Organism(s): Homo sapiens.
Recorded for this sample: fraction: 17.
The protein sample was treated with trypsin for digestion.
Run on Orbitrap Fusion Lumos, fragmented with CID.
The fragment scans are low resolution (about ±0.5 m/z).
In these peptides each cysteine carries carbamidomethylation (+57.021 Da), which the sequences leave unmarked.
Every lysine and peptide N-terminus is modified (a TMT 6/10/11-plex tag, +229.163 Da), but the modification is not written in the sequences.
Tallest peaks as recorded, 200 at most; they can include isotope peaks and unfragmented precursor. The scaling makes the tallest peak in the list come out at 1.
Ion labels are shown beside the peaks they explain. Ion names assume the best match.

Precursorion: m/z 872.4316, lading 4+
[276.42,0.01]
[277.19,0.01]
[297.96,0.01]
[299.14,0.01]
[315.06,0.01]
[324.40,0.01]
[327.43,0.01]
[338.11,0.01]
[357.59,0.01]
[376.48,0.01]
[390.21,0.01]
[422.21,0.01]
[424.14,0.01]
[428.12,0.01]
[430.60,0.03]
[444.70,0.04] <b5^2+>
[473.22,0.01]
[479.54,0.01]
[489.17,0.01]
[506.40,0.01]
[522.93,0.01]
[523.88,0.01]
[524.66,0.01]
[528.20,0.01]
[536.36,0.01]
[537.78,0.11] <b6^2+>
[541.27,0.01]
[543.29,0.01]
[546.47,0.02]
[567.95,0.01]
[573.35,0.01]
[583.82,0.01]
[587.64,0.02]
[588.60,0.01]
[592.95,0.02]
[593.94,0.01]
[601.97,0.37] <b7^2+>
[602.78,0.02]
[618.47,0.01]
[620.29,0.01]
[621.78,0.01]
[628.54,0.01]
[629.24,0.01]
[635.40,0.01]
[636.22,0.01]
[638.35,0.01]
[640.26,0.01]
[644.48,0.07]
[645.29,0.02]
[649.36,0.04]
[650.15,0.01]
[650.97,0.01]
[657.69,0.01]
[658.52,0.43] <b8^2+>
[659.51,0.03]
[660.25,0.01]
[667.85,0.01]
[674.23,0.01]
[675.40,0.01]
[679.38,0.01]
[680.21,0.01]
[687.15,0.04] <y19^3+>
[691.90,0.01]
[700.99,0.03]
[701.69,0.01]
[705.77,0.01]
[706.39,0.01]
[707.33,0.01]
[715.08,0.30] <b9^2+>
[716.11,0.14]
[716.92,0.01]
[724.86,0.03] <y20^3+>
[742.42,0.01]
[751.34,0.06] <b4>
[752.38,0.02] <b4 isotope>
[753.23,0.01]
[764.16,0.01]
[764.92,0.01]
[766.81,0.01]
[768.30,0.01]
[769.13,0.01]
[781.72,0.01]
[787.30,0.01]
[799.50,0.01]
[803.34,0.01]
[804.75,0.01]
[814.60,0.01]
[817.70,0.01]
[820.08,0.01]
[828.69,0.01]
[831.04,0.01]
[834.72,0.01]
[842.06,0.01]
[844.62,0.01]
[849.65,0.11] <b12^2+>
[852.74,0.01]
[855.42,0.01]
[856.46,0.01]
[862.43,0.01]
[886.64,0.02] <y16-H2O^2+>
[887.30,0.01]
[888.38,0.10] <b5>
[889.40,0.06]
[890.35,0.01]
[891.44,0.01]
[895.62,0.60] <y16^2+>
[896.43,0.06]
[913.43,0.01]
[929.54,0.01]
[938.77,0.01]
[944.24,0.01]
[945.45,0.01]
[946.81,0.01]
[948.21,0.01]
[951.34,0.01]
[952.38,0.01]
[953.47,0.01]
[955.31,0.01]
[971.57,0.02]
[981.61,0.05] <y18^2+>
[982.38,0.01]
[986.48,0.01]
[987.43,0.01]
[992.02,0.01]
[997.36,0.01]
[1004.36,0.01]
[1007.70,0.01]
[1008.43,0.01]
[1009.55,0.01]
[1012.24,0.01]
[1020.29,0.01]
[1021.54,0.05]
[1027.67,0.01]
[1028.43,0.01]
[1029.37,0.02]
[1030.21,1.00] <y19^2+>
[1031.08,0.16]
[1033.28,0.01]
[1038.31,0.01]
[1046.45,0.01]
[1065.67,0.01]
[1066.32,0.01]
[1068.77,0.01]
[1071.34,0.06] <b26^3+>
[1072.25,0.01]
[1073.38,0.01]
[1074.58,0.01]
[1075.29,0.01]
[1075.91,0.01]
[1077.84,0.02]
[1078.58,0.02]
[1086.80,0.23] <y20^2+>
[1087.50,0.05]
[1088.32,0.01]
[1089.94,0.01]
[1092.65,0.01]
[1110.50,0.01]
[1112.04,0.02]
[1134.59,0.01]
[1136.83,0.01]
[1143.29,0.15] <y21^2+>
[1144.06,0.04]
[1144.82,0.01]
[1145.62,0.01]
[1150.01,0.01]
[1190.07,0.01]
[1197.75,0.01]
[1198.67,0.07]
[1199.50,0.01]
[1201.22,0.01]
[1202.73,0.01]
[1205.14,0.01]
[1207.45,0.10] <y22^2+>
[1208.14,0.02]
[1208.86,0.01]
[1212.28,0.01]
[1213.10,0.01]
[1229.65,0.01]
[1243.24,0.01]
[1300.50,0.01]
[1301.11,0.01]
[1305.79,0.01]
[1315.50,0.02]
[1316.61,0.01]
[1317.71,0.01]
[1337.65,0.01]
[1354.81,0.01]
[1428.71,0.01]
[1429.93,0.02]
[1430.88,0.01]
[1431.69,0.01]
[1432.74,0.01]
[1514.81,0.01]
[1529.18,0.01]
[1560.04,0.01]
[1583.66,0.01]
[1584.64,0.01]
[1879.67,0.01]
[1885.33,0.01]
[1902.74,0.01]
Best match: CVFDHWQILPGDPFDNSSRPSQVVAETR
Match probability: 99%
Intensity explained: 66%
Bonds covered: 9 of 27
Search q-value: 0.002
Precursor neutral mass: 3485.697 Da